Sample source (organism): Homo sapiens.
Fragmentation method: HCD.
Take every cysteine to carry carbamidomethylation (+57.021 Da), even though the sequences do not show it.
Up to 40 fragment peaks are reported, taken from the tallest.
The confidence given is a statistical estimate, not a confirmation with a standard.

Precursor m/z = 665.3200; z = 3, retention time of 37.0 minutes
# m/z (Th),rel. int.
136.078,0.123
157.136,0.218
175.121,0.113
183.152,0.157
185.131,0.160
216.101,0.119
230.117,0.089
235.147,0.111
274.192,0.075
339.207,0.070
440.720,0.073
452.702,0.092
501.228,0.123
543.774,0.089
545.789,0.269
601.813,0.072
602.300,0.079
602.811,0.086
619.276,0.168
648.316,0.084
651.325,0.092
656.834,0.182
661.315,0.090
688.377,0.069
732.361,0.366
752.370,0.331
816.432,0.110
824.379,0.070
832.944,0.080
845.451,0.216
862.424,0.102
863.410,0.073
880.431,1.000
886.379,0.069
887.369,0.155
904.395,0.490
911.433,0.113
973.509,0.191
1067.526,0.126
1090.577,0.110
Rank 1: ALSENSGMNPIQTM[+15.9949]TEVR (high)
Modified residues: oxidation on M14; Chemical formula: C80H136N24O31S2; Calculated mass: 1992.9245 Da; Share of listed intensity explained: 58%; Bonds covered: 8 of 17; Source protein: T-complex protein 1 subunit epsilon (CCT5, P48643); Observed mass: 1992.938 Da
Interpreted peaks:
a2: 157.136
y1: 175.121
b2: 185.131
internal QT: 230.117
y2: 274.192
internal PIQ: 339.207
y7^2: 440.720
y9^2: 545.789
y10^2: 602.811
y5: 651.325
y6: 752.370
y7-CH4SO: 816.432
y7-H2O: 862.424
y7-NH3: 863.410
y7: 880.431
b9-H2O: 886.379
b9-NH3: 887.369
b9: 904.395
y9: 1090.577